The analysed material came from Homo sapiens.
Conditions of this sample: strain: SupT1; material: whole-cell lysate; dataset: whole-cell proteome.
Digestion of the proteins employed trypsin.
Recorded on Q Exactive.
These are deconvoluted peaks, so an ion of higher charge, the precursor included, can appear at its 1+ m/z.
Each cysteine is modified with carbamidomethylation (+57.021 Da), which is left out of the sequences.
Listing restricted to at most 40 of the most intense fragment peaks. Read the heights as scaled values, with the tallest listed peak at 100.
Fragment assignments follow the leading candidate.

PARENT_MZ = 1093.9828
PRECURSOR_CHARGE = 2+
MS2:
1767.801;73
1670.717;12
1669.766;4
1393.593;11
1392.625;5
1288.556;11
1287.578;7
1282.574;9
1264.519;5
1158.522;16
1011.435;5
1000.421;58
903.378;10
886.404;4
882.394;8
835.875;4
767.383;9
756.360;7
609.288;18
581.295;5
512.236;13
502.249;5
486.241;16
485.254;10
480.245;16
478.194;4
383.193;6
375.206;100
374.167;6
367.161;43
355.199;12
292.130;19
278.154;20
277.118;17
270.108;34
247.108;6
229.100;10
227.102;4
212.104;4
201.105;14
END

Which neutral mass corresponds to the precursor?
It is 2185.951 Da, since (m/z − 1.00728) × 2 gives that value.

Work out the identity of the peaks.
278.15 y2 +MK, 375.21 y3 +P, 767.38 y6 +YTQ, 882.39 y7 +D, 1011.44 y8 +E, 1158.52 y9 +F, 1287.58 y10 +E, 1669.77 y14, 292.13 b3 +SGF, 485.25 y4-H2O, 486.24 y4-NH3, 270.11 PGD internal, 367.16 PPGD internal, 383.19 PGDI internal, 480.25 PPGDI internal, 512.24 PGDIE internal, 609.29 PPGDIE internal

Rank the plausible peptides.
SGFEPPGDIEFEDYTQPMK
ID confidence: almost certain
Competing matches: none close

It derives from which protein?
Formin-binding protein 1 (FNBP1, Q96RU3), residues 274 to 292.

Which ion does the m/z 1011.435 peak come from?
The signal at m/z 1011.435 is annotated y8: the last 8 residues (EDYTQPMK), charge 1+.

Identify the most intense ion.
m/z 375.206 is y3: the last 3 residues (PMK), charge 1+.